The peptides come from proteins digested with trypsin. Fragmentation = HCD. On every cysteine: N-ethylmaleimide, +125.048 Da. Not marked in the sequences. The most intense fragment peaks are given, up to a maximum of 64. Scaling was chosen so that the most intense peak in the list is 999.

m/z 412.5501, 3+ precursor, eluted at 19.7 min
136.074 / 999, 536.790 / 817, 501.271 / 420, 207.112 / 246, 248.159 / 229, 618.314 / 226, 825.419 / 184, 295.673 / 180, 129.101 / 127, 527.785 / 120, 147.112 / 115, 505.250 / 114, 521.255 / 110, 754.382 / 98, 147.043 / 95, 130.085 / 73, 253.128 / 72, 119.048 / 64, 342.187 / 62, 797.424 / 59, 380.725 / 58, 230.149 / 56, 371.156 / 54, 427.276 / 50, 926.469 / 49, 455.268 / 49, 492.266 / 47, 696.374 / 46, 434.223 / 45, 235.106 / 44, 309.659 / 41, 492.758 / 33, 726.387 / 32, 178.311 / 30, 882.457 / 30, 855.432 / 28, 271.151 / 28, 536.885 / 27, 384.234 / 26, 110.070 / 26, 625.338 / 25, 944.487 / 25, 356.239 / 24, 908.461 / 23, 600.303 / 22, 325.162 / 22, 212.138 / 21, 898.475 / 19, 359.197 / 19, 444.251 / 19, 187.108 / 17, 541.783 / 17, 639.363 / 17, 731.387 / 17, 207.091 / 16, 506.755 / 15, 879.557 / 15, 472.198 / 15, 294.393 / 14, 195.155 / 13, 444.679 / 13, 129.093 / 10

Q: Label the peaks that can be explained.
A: y1 +K at 147.112, y2 +T at 248.159, y4 +GE at 434.223, y5 +S at 521.255, y6 +P at 618.314, y6++ at 309.659, y7 +L at 731.387, y8++ +R at 444.251, y9++ +N at 501.271, y10++ +A at 536.790, b2 +YA at 235.106, b4 +NR at 505.250, b4++ at 253.128, y1-H2O at 129.101, y1-NH3 at 130.085, y2-H2O at 230.149, y3-H2O at 359.197, y6-H2O at 600.303, y9-H2O++ at 492.266, y9-NH3++ at 492.758, y10-H2O++ at 527.785, a2 at 207.112, int(NR) at 271.151, int(ANR) at 342.187, int(PSGE) at 371.156, int(NRL) at 384.234, int(ANRL) at 455.268, int(PSGET) at 472.198, immonium Y at 136.074

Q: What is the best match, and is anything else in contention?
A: YANRLPSGETK [99%]

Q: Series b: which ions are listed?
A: b2 and b4.

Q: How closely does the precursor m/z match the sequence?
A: The m/z calculates to 412.5508, so the error is -1.7 ppm.